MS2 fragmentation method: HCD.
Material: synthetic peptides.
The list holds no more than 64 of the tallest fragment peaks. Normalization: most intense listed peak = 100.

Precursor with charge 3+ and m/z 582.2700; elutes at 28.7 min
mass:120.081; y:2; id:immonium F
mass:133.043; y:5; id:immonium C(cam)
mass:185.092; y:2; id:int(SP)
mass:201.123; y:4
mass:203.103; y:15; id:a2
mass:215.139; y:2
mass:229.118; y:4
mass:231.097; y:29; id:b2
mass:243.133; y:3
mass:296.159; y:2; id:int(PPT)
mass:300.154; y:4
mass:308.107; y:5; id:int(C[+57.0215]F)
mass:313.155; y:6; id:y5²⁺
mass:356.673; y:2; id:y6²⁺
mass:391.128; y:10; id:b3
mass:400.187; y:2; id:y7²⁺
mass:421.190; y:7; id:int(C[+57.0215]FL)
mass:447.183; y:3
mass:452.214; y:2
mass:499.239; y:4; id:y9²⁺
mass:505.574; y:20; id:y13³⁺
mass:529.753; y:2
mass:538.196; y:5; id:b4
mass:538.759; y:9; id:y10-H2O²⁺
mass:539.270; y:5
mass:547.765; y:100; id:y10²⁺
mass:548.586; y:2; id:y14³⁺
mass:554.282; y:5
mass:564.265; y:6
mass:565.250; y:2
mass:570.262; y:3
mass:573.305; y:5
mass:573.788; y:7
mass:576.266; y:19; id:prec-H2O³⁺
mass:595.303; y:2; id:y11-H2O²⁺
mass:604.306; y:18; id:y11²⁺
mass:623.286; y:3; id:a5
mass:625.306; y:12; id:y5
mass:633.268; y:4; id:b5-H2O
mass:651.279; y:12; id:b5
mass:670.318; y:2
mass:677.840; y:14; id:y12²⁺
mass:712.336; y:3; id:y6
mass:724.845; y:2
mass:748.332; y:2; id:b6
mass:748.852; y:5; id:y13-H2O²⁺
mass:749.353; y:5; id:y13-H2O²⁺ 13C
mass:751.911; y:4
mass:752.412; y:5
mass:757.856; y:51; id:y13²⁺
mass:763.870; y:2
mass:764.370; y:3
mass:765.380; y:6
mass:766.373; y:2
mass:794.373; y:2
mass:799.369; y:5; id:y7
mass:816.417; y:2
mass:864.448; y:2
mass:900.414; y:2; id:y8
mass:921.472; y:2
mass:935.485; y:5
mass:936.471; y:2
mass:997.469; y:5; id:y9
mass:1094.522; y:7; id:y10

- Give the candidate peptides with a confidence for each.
  TEC[+57.0215]FLPPTSSPSEHR, secure